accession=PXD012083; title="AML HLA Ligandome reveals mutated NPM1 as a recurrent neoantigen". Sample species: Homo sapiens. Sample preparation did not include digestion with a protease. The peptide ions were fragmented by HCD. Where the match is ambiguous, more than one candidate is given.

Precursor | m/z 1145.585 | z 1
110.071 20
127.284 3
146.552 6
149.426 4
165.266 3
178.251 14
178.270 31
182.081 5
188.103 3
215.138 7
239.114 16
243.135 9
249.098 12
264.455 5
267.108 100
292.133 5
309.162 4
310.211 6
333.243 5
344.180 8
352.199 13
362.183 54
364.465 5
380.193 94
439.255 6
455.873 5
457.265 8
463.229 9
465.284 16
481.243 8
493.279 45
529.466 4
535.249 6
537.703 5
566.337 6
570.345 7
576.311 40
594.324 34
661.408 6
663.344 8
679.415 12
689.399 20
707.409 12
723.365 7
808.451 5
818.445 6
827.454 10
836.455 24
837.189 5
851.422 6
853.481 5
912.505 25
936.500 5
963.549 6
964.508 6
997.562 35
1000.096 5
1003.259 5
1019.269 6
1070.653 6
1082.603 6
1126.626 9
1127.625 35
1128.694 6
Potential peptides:
- HEIITLEQY (prob. 0.99)
Chemical formula: C52H80N12O17
Theoretical neutral mass: 1144.5764 Da
Matched intensity: 55%
Ion assignments: immonium H (110.071); y1 (182.081); internal-IT (215.138); a2 (239.114); internal-EI (243.135); b2 (267.108); internal-TLE (344.180); a3 (352.199); b3 (380.193); internal-EIIT (457.265); a4 (465.284); b4 (493.279); b5-H2O (576.311); b5 (594.324); a6 (679.415); b6-H2O (689.399); b6 (707.409); a7 (808.451); b7-H2O (818.445); b7 (836.455); b8 (964.508)